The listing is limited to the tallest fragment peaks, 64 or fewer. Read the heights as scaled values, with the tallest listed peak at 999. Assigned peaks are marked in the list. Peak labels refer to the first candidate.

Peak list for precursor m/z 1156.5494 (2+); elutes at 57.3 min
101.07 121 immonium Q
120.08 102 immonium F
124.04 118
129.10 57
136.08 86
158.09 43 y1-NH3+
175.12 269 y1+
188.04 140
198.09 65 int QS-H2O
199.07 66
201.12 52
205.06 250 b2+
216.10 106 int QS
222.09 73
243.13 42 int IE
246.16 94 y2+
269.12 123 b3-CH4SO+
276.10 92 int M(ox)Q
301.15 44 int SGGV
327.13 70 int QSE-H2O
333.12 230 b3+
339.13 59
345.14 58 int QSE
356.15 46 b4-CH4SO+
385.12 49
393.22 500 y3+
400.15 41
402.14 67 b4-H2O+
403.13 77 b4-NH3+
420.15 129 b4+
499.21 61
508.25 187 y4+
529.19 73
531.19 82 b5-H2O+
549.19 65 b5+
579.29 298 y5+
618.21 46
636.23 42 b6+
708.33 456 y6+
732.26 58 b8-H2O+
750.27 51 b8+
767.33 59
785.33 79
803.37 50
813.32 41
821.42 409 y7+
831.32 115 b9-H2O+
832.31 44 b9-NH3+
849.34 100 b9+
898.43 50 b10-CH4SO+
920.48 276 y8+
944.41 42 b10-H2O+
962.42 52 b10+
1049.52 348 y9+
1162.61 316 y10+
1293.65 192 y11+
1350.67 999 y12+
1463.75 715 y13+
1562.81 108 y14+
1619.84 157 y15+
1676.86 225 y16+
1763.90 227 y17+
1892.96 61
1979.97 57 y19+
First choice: GM(ox)QSESGGVIGMIEVIEADFAR
P(correct): 99%
Other possibilities: none
PTMs: oxidation on M2; Elemental formula: C97H158N26O35S2; Calculated monoisotopic mass: 2311.0824 Da; Explained intensity: 87%; Bond coverage: 20 of 21; Measured neutral mass: 2311.084 Da; Stretches of unproven order: G1-M2

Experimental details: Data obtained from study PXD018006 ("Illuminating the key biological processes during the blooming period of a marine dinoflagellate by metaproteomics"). Organism(s): Prorocentrum donghaiense. Sample conditions: material: cells (field phytoplankton); setting: coastal sea, dinoflagellate bloom area; extract: tryptic peptides, high-pH reversed-phase fraction. The sample was digested using trypsin. Note that the data were acquired on Q Exactive HF with HCD fragmentation.